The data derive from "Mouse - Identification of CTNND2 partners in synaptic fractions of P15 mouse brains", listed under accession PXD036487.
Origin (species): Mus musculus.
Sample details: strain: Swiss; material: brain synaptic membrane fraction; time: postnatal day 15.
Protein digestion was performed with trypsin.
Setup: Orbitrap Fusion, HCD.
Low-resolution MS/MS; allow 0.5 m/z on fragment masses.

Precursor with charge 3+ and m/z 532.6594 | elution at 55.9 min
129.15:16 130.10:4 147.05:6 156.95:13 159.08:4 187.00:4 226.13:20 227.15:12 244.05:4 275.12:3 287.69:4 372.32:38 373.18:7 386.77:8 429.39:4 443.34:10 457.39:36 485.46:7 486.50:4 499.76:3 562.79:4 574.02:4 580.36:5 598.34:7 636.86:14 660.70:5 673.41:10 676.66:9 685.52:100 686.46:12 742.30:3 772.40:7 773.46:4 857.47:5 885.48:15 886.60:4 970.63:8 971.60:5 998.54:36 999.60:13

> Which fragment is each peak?
* 147.05 = y1 +K
* 275.12 = y2 +K
* 372.32 = y3 +P
* 485.46 = y4 +L
* 598.34 = y5 +I
* 636.86 = y11++
* 685.52 = y12++ +P
* 457.39 = y12+++
* 885.48 = b8
* 443.34 = b8++
* 998.54 = b9 +L
* 499.76 = b9++
* 129.15 = y1-H2O
* 580.36 = y5-H2O
* 373.18 = y3 isotope
* 886.60 = b8 isotope
* 999.60 = b9 isotope

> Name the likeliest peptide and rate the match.
[Acetyl]-AIPGRQYGLILPKK, very high

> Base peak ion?
The peak at m/z 685.52 comes from y12++, that is, the last 12 residues (PGRQYGLILPKK), charge 2+.

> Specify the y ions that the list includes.
y1, y2, y3, y4, y5, y11 and y12.

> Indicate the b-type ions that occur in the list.
b8 and b9.